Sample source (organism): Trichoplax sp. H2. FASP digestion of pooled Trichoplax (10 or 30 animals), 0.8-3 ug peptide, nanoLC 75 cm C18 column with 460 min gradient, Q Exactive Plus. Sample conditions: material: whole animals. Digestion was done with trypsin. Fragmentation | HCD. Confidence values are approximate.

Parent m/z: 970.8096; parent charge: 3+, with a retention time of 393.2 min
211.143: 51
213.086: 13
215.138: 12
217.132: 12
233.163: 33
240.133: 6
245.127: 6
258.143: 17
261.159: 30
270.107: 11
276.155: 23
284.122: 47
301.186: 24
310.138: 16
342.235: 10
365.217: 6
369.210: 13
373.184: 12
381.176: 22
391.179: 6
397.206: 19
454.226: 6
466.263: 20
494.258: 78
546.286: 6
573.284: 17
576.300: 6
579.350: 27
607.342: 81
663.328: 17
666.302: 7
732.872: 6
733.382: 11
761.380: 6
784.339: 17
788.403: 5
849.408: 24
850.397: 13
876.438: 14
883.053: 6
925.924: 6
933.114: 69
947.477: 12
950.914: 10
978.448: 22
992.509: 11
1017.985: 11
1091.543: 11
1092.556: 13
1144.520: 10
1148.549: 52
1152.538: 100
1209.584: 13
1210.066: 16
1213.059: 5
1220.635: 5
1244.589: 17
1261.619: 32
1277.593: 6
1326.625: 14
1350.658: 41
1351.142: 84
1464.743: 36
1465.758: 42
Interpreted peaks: 1152.538 y21²⁺ | 607.342 b6 | 494.258 b5 | 933.114 y26³⁺ | 1148.549 y10 | 211.143 b2 | 284.122 int. PDA | 1350.658 y25²⁺ | 1261.619 y11 | 579.350 a6 | 849.408 y7 | 276.155 y2 | 381.176 int. PPDA | 978.448 y8 | 466.263 a5 | 397.206 int. PDAL | 1244.589 y23²⁺ | 663.328 y6 | 258.143 y2-H2O | 310.138 int. PPD | 876.438 b9 | 213.086 int. PD | 1017.985 y18²⁺ | 1091.543 y9 | 270.107 int. PGD | 576.300 y5 | 925.924 y16²⁺ | 454.226 int. PGDLA | 391.179 y3
Call: LPPDALPGDLASQDC(+57.02)VLGLEWSGKDEK (very strong)
Mods: carbamidomethylation on C15
Elemental formula: C127H200N32O44S
Precursor mass error: -1.6 ppm
Bond coverage: 16 of 26
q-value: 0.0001
Neutral mass: 2909.407 Da